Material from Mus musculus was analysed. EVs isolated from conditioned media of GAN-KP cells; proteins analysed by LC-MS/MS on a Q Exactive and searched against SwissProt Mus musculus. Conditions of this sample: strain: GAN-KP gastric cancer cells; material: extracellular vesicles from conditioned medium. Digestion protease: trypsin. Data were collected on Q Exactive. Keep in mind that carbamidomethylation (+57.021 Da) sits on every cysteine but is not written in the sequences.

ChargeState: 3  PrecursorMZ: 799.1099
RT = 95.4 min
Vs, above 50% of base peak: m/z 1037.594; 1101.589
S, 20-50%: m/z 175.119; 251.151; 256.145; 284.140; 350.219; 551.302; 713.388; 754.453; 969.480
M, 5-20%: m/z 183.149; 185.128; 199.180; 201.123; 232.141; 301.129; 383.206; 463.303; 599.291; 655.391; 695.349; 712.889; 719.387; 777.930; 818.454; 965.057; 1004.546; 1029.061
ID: AIWNNIQEVLLPWVM(ox)NLIGR (prob. 0.90)
Calculated mass: 2394.2882 Da | Share of listed intensity explained: 64% | Backbone bonds with an ion: 9 of 19 | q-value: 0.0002 | Organism: Mus musculus | Neutral mass: 2394.308 Da
Fragment ions: 175.119 y1; 185.128 b2; 232.141 y2; 383.206 int(PWV); 551.302 y9^2; 599.291 b5; 655.391 y6-64; 695.349 b6-17; 719.387 y6; 754.453 y7-64; 818.454 y7; 969.480 b8; 1004.546 y8; 1037.594 y9-64; 1101.589 y9